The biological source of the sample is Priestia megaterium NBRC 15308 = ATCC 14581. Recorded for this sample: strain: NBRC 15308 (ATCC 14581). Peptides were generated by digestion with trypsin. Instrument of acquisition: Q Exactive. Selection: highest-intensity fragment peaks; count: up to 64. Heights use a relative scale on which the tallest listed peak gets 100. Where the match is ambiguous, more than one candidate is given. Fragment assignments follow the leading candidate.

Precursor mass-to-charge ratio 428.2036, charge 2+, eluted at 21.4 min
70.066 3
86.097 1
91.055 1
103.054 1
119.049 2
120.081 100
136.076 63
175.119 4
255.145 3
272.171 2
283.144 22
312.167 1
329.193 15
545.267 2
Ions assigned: y1 (175.12), y2 (272.17), y3 (329.19), y5 (545.27), y2-NH3 (255.15), y3-NH3 (312.17), a2 (283.14), immonium P (70.07), immonium F (120.08), immonium Y (136.08)
Peptide candidates:
* FYTDGPR: 0.99
Precursor mass error: +0.4 ppm
Matched intensity: 97%
From protein: Alpha,alpha-phosphotrehalase (treC, A0A0B6ACR6)
Protein positions: 226-232
Precursor neutral mass: 854.393 Da
Order taken from the database: F1-Y2, T3-D4